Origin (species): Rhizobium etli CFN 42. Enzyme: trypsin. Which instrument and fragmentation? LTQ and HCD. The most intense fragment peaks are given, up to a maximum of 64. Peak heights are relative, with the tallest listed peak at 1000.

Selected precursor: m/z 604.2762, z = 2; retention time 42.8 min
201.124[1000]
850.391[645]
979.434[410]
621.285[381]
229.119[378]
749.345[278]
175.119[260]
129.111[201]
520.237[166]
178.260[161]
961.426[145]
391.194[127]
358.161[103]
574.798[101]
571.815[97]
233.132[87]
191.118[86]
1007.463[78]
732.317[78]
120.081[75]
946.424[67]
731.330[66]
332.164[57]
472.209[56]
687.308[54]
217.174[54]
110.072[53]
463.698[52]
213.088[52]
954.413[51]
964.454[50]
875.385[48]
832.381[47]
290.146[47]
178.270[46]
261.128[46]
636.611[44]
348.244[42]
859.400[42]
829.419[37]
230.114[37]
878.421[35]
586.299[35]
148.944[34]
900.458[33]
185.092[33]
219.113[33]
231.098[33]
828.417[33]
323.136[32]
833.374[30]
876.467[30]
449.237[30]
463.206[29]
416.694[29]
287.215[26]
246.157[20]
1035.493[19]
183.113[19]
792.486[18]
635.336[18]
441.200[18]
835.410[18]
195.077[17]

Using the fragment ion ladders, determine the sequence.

The neutral mass calculated from the precursor m/z 604.2762 and charge 2+ is 1206.538 Da.

In the y series, reading runs from the C-terminus and begins at water plus a proton (19.018):
y1 175.119: +156.101 = R
y2 290.146: +115.027 = D
y3 391.194: +101.048 = T
y4 520.237: +129.043 = E
y5 621.285: +101.048 = T
y6 749.345: +128.060 = Q
y7 850.391: +101.046 = T
y8 979.434: +129.043 = E
From the last y ion to the intact peptide (MH+): 228.11 = possibly D + L/I, or E + V, or M + P

b ladder (N-terminus first), start = proton (1.007):
b2 229.119: +228.112 = possibly D + L/I, or E + V, or M + P
b3 358.161: +129.042 = E

That gives [gap 228.112]ETQTETDR; these steps do not settle the rest.

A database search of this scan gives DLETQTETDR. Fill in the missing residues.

228.112 = DL (calculated 228.111)
Whole peptide: calculated 1206.536 Da, measured 1206.538.

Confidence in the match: 0.99
Assigned peaks: 201.124 a2 | 850.391 y7 | 979.434 y8 | 621.285 y5 | 229.119 b2 | 749.345 y6 | 175.119 y1 | 520.237 y4 | 961.426 y8-H2O | 391.194 y3 | 358.161 b3 | 732.317 y6-NH3 | 731.330 y6-H2O | 213.088 internal-ET-H2O | 832.381 y7-H2O | 290.146 y2 | 230.114 internal-TQ | 231.098 internal-ET | 416.694 y7-H2O(2+) | 441.200 b4-H2O